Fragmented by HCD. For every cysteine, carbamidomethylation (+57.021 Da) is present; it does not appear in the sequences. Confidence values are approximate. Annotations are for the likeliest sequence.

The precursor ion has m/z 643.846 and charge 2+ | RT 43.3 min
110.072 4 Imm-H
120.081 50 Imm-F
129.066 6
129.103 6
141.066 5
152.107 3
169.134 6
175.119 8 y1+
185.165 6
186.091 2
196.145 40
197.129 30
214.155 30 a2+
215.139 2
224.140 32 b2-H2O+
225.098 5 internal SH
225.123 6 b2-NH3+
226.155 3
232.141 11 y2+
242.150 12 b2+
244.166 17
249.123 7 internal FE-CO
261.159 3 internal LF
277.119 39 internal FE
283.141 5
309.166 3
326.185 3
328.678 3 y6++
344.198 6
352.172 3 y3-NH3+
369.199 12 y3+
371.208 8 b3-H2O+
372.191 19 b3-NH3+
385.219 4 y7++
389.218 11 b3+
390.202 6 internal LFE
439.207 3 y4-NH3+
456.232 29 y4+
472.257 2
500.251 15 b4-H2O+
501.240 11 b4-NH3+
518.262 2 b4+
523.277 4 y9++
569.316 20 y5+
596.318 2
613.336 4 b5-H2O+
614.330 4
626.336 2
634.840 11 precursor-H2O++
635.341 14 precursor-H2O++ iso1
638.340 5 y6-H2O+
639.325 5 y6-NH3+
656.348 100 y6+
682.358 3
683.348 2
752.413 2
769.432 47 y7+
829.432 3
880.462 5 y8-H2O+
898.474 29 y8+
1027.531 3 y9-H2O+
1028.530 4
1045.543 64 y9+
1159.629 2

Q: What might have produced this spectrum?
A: QLFEISLSHGR
Est. probability: 99%

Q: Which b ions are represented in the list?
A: b2, b3 and b4.